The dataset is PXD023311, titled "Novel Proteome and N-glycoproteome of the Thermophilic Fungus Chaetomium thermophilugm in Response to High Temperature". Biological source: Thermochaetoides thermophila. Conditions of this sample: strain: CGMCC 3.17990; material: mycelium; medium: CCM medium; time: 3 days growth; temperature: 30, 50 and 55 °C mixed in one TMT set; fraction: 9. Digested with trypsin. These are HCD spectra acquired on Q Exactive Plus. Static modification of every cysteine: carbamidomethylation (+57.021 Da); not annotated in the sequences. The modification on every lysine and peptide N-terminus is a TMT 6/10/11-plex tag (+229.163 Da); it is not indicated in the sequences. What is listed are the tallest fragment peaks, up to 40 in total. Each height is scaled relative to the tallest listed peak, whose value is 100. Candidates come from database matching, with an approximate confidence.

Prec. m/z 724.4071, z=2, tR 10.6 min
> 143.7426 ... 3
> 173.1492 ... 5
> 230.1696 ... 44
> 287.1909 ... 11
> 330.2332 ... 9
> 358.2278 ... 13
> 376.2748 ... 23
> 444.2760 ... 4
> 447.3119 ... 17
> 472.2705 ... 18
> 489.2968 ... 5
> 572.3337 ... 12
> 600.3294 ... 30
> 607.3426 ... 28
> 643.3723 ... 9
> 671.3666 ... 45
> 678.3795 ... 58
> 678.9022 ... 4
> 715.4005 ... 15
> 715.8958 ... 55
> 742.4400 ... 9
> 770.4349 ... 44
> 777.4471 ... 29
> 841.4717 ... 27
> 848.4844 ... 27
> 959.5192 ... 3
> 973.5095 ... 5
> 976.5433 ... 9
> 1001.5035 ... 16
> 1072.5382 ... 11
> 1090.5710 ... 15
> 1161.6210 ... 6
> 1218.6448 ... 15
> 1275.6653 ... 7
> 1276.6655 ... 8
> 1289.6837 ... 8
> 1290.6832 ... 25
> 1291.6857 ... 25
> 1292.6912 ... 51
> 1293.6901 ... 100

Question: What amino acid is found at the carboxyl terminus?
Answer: Lysine (K).

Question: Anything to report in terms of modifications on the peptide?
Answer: Nope.

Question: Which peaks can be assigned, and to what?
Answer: [(230.1696, "intact tag"), (287.1909, "b1"), (330.2332, "a2"), (358.2278, "b2"), (376.2748, "y1"), (444.2760, "a3"), (447.3119, "y2"), (472.2705, "b3"), (572.3337, "a4"), (600.3294, "b4"), (607.3426, "y3"), (643.3723, "a5"), (671.3666, "b5"), (678.3795, "y4"), (715.4005, "p-H2O++"), (715.8958, "p-NH3++"), (742.4400, "a6"), (770.4349, "b6"), (777.4471, "y5"), (841.4717, "b7"), (848.4844, "y6"), (959.5192, "y7-NH3"), (973.5095, "a8"), (976.5433, "y7"), (1001.5035, "b8"), (1072.5382, "b9"), (1161.6210, "y9")]

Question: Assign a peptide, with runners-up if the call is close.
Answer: GANQAVACAK
How sure: 0.99

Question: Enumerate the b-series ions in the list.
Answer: b1, b2, b3, b4, b5, b6, b7, b8 and b9.

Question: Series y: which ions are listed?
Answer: y1, y2, y3, y4, y5, y6, y7 and y9.

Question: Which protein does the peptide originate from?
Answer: Ribokinase (CTHT_0030580, G0S3T6, Chaetomium thermophilum), residues 43 to 52.

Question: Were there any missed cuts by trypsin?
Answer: Zero missed sites.